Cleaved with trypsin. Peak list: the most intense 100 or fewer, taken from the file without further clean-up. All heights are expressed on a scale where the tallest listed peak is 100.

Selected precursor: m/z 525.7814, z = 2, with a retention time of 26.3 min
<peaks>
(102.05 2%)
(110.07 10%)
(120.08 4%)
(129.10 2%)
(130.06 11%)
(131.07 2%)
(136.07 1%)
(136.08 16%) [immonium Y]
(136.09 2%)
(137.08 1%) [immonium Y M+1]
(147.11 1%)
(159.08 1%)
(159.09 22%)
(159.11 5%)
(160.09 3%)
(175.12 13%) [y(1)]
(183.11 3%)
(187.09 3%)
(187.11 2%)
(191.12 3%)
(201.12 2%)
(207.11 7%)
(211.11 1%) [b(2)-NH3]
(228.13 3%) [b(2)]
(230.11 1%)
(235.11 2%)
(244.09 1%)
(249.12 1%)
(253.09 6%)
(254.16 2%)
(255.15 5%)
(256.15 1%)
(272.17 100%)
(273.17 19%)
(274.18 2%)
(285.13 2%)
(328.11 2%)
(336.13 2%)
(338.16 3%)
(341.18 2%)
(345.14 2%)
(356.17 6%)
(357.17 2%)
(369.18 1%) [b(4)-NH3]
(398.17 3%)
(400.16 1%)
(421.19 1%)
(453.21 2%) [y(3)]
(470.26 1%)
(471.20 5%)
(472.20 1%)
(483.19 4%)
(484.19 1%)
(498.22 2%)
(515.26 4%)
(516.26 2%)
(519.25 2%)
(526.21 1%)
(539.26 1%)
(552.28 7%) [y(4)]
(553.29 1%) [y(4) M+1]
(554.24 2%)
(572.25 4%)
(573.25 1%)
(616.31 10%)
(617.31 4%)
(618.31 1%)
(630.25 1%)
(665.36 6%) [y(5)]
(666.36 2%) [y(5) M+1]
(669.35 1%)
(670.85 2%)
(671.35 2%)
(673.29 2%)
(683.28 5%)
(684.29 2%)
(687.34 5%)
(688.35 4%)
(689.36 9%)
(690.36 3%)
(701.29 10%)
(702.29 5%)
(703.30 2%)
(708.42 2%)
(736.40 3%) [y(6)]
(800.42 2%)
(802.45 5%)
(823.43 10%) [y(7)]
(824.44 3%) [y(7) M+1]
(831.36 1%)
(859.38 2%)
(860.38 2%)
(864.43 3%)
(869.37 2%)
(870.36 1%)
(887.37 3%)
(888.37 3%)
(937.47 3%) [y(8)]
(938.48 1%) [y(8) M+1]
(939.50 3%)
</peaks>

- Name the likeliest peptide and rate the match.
  LNSAIVYDR
Probability: 0.99

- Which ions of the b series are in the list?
  b2.

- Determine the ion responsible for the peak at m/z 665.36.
  m/z 665.36 is identified as y(5), representing the last 5 residues (IVYDR), charge 1+.

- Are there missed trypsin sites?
  Zero missed sites.